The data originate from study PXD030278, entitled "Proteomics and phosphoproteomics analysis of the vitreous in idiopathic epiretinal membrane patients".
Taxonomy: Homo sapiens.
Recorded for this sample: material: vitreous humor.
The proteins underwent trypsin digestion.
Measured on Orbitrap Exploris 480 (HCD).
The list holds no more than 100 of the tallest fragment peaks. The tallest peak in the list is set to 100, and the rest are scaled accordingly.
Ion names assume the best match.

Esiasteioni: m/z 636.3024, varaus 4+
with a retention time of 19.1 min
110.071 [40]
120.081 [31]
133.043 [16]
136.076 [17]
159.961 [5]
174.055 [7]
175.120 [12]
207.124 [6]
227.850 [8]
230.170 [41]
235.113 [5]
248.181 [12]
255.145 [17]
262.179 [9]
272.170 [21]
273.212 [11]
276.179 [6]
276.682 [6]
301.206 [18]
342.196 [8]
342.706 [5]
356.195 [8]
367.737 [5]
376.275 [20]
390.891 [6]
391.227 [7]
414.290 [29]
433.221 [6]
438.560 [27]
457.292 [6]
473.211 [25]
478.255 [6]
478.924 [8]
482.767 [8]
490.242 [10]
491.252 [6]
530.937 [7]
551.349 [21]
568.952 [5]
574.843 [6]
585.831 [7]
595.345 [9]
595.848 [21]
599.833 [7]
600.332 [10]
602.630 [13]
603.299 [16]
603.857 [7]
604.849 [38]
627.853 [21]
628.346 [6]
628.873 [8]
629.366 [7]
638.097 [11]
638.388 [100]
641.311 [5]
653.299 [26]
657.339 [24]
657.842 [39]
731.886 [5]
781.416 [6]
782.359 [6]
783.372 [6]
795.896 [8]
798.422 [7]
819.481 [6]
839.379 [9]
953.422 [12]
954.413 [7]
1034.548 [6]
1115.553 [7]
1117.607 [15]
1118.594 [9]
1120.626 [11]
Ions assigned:
  175.120 y1 +R
  272.170 y2 +P
  490.242 y3 +W[Dioxidation]
  653.299 y4 +Y
  782.359 y5 +E
  839.379 y6 +G
  953.422 y7 +N
  301.206 b1 +[TMT6plex]-A
  414.290 b2 +I
  551.349 b3 +H
  276.179 b3++
  356.195 b4++ +C[Carbamidomethyl]
  482.767 b6++ +PR
  599.833 b8++ +PH
  657.339 b9++ +D
  438.560 b9+++
  255.145 y2-NH3
  473.211 y3-NH3
  273.212 a1
  603.299 internal PRPHD
  110.071 imm(H)
  120.081 imm(F)
  133.043 imm(C(cam))
  136.076 imm(Y)
  230.170 cleaved tag
  600.332 b8++ isotope
Hits:
1. [TMT6plex]-AIHC[Carbamidomethyl]PRPHDFENGEYW[Dioxidation]PR (prob. 90%)
Molecular formula: C110[13C]4H161N32[15N]O32S; Calculated monoisotopic mass: 2541.1811 Da; Error: -0.2 ppm; Backbone bonds with an ion: 14 of 17; From protein: Complement factor B (CFB, P00751)